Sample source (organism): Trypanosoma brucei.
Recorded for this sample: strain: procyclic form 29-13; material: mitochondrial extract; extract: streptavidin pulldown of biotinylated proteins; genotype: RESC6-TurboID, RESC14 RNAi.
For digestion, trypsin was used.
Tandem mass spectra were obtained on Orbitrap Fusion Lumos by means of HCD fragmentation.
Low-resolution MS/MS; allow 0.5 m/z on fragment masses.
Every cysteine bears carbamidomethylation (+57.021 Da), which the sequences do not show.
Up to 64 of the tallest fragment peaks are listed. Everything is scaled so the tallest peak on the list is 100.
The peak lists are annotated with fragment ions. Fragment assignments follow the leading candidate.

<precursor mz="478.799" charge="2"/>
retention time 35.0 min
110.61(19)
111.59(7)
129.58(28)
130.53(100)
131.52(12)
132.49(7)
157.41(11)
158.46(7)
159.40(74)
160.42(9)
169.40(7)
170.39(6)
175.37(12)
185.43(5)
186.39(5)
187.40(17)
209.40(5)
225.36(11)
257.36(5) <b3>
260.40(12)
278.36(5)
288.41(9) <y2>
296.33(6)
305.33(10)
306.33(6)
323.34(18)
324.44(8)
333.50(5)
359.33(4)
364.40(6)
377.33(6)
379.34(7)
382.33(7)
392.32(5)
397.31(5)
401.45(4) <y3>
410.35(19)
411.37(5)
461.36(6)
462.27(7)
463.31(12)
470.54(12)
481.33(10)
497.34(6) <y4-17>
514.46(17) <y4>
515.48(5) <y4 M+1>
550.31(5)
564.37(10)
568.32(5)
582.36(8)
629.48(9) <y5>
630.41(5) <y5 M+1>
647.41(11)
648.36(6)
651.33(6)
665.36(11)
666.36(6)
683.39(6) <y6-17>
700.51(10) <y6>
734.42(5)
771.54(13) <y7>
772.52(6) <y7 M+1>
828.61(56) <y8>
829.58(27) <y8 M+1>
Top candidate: KGAADIILR (99%)
Modified residues: none
Elemental formula: C42H77N13O12
Monoisotopic mass: 955.5815 Da
Residues the ladder does not order: L8-R9